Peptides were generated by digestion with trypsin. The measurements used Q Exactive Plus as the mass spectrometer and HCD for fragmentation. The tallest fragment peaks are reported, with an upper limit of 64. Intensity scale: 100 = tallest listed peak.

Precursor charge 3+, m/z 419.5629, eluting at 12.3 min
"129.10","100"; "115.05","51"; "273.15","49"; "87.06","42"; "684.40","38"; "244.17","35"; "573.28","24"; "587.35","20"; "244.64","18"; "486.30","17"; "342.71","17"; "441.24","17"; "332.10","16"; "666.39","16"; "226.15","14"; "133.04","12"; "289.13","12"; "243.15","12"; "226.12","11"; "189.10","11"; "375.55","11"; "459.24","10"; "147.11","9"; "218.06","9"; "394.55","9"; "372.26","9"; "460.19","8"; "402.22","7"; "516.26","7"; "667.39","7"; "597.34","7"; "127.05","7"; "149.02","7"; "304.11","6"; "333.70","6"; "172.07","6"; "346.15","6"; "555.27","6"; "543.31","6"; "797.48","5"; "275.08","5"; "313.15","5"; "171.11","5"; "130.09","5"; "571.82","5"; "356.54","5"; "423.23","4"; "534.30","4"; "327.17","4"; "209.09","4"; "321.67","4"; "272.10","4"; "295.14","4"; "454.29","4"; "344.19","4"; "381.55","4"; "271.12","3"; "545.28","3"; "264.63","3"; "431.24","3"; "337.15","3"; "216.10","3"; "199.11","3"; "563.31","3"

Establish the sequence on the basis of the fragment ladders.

The 3+ precursor ion, m/z 419.5629, has neutral mass 1255.667 Da.

y ladder as read from the C-terminus, with water plus a proton (19.018) as the base:
y1 147.11: +128.09 = K
y2 244.17: +97.06 = P
y3 372.26: +128.09 = K
y4 486.30: +114.04 = N
y5 587.35: +101.05 = T
y6 684.40: +97.05 = P
y7 797.48: +113.08 = L/I
From the last y ion to the intact peptide (MH+): 459.19 = an unresolved gap

b ladder as read from the N-terminus, with a proton (1.007) as the base:
b? 115.05: +114.04 = perhaps N, or G + G
b? 172.07: +57.02 = G
b? 332.10: +160.03 = C(+57.02)
b? 573.28: +241.18 = maybe K + L/I; order not shown

The complement of y 797.48 lies 128.10 from b 332.10: K

From these steps alone: [114.04]GC(cam)KLPTNKPK. Leu and Ile weigh the same, so both are written L.

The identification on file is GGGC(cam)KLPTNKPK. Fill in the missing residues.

Gap 114.04 -> GG (114.043)
Whole peptide: calculated 1255.671 Da, measured 1255.667.

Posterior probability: 0.99
Fragment matches:
y_1 147.11
y_2 244.17
y_3 372.26
y_4 486.30
y_5 587.35
y_6 684.40
y_6++ 342.71
y_7 797.48
y_9++ 543.31
y_10++ 571.82
y_10+++ 381.55
b_2 115.05
b_3 172.07
b_4 332.10
b_6 573.28
y_1-H2O 129.10
y_1-NH3 130.09
y_2-H2O 226.15
y_6-H2O 666.39
y_6-H2O++ 333.70
y_8-H2O++ 454.29
y_9-H2O++ 534.30
y_10-NH3++ 563.31
b_6-H2O 555.27
a_2 87.06
a_4 304.11
a_6 545.28
int(PT-CO) 171.11
int(PT) 199.11
int(TN) 216.10
int(GC(cam)) 218.06
int(NK) 243.15
int(GGC(cam)) 275.08
int(C(cam)K) 289.13
int(PTN-H2O) 295.14
int(PTN) 313.15
int(TNK) 344.19
int(GC(cam)K) 346.15
int(C(cam)KL) 402.22
int(PTNK) 441.24
int(GC(cam)KL) 459.24
imm(C(cam)) 133.04